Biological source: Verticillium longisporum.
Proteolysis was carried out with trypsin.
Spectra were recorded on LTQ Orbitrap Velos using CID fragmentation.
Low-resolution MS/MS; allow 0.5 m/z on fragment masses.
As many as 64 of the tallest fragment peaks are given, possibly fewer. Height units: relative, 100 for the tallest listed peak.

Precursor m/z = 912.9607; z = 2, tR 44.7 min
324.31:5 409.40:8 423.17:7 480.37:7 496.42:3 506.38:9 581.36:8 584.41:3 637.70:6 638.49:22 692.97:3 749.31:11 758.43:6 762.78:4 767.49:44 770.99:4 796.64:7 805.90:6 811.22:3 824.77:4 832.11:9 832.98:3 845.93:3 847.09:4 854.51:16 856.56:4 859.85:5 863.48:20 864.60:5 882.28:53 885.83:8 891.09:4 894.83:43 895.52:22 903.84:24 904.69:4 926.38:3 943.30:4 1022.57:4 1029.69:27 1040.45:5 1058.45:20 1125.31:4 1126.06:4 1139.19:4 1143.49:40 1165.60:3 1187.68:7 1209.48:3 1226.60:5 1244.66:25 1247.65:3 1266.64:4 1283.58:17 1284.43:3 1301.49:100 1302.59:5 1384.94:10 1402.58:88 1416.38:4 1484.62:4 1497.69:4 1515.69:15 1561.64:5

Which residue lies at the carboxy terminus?
The residue is arginine (R).

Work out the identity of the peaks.
409.40 → y3
480.37 → y4
638.49 → y6
767.49 → y7
882.28 → y8
1029.69 → y9
1143.49 → y10
1301.49 → y12
1402.58 → y13
1515.69 → y14
758.43 → y14++
863.48 → y16++
423.17 → b4
796.64 → b8
1058.45 → b10
1187.68 → b11
1283.58 → y12-H2O
1497.69 → y14-H2O
854.51 → y16-H2O++
506.38 → b5-H2O
1040.45 → b10-H2O
496.42 → a5
581.36 → y5 or b6
749.31 → y7-H2O or y14-H2O++
1244.66 → y11 or b12
903.84 → prec-H2O++
1284.43 → y12-H2O 13C
1302.59 → y12 13C

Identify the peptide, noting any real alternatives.
#1 VPLLTGTNFDEGTAYAR (firm)

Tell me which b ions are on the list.
b4, b8, b10 and b11.

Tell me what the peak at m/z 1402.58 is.
That's y13 at m/z 1402.58, in other words the last 13 residues (TGTNFDEGTAYAR), charge 1+.

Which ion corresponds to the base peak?
m/z 1301.49 = y12; the last 12 residues (GTNFDEGTAYAR), charge 1+.